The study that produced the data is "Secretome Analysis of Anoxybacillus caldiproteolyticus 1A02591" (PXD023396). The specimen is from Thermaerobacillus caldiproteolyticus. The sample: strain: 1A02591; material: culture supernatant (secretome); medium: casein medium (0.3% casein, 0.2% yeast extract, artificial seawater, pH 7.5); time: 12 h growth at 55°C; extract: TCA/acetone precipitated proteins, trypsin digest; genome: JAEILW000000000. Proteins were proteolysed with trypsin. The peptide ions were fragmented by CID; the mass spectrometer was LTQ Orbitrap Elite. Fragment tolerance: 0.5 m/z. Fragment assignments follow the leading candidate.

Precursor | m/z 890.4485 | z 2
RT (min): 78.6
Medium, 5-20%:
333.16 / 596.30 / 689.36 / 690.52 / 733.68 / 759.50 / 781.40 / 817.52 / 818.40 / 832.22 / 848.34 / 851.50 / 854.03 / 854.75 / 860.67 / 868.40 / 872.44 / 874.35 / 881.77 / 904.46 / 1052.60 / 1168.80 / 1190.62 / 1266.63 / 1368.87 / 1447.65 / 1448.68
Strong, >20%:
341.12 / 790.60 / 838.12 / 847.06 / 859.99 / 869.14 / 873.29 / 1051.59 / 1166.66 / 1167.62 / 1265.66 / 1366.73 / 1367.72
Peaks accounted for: 333.16 y2 +WK, 689.36 y5 +VQE, 817.52 y6 +K, 904.46 y7 +S, 1051.59 y8 +F, 1166.66 y9 +D, 1265.66 y10 +V, 1366.73 y11 +T, 733.68 y12++ +V, 790.60 y13++ +N, 1190.62 b11, 1447.65 b13 +QE, 781.40 y13-H2O++, 596.30 b6-H2O, 848.34 a8, 881.77 precursor-H2O++, 818.40 y6 isotope, 1052.60 y8 isotope, 1167.62 y9 isotope, 1266.63 y10 isotope, 1367.72 y11 isotope, 1448.68 b13 isotope
Possible peptides: {"AENVTVDFSKVQEWK": "99%"}
Formula: C80H122N20O26
Backbone bonds with an ion: 11 of 14
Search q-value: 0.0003
Source protein: Dihydrolipoyl dehydrogenase (HNR31_000918, A0A7W0BXL3)
Position in protein: 78-92
Measured neutral mass: 1778.882 Da